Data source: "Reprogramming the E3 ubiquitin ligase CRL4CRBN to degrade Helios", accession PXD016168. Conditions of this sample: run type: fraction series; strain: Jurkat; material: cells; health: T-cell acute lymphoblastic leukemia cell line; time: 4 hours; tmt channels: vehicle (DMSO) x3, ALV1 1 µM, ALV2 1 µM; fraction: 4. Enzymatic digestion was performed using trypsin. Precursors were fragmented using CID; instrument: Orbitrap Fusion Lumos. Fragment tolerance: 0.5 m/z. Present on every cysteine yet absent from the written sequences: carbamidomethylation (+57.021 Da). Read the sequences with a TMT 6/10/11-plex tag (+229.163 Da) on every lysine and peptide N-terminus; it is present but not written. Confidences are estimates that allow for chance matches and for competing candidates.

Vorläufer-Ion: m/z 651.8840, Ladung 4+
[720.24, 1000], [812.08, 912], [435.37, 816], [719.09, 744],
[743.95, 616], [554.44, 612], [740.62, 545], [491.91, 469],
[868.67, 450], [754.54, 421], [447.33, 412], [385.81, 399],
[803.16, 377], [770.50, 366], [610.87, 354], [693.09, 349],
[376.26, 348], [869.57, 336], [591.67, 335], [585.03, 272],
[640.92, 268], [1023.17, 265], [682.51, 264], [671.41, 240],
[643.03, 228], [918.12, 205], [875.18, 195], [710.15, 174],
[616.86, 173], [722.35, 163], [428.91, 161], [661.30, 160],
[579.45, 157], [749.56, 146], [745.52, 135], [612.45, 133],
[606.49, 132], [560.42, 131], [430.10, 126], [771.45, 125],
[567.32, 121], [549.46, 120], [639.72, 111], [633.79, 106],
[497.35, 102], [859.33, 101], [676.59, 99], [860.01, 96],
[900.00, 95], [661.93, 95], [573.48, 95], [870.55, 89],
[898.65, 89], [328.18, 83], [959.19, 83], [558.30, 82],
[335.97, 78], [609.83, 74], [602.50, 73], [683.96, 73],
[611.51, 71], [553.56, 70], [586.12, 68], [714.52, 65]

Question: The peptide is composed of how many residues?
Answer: Its length is 20 residues.

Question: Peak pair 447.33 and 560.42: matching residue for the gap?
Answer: The match is leucine or isoleucine (L/I): gap 113.09, residue mass 113.08.

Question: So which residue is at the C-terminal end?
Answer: Lysine (K)

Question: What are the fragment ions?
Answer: 376.26 -> y1+; 428.91 -> y6++; 447.33 -> y2+; 497.35 -> y7++ or y12-H2O+++; 554.44 -> y8++; 558.30 -> b3+; 560.42 -> y3+; 610.87 -> y9++; 661.30 -> y10++; 671.41 -> b4+; 683.96 -> b11-H2O++; 693.09 -> b11++; 719.09 -> y11++; 740.62 -> b12-H2O++; 745.52 -> y12-H2O++; 749.56 -> b12++; 754.54 -> y12++; 770.50 -> b5+; 771.45 -> b5+ 13C; 812.08 -> y13++; 868.67 -> y14++; 875.18 -> b14++; 918.12 -> y15++; 959.19 -> b16++; 1023.17 -> b17++

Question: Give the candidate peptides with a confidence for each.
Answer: SLQLVVLDADTINHPAQLAK, secure, 99%

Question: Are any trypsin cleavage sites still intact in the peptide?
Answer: There are none.